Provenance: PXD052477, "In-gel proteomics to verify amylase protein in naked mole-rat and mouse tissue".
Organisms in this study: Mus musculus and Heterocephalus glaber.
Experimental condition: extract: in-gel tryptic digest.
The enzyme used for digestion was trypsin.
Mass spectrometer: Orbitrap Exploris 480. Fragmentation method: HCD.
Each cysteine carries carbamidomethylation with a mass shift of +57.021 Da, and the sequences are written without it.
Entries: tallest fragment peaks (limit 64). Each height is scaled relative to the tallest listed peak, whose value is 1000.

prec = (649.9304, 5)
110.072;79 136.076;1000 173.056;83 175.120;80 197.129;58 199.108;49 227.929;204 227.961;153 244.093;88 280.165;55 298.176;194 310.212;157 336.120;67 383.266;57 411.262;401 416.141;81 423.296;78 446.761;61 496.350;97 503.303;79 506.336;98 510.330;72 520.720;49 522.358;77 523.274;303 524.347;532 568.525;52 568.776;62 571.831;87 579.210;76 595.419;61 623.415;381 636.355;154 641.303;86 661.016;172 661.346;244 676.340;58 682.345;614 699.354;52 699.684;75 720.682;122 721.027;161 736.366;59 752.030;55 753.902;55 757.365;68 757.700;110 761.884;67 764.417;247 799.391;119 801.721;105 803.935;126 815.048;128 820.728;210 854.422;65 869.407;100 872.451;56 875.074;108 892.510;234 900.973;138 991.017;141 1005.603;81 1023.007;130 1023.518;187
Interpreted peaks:
175.120 → y1+ +R
523.274 → y4+ +PNH
636.355 → y5+ +L
764.417 → y6+ +Q
892.510 → y7+ +K
446.761 → y7++
1005.603 → y8+ +L
503.303 → y8++
571.831 → y9++ +H
803.935 → y13++
872.451 → y14++ +H
900.973 → y15++ +G
1023.007 → y17++ +PM[Oxidation]
682.345 → y17+++
720.682 → y18+++ +D
801.721 → y20+++ +DQ
820.728 → y21+++ +G
875.074 → y22+++ +Y
199.108 → b2+ +TP
298.176 → b3+ +V
411.262 → b4+ +L
524.347 → b5+ +I
623.415 → b6+ +V
991.017 → y17-CH4SO++
280.165 → b3-H2O+
506.336 → b5-H2O+
383.266 → a4+
496.350 → a5+
595.419 → a6+
173.056 → internal-GD
197.129 → internal-PV
244.093 → internal-DQ
310.212 → internal-PVL
336.120 → internal-YGD
416.141 → internal-GDQD
423.296 → internal-PVLI
110.072 → Imm-H
136.076 → Imm-Y
Leading candidate: TPVLIVYGDQDPM[Oxidation]GHTSFEHLKQLPNHR
Estimated probability: 99%
PTMs: oxidation on M13
Molecular formula: C144H221N41O43S
Explained intensity: 72%
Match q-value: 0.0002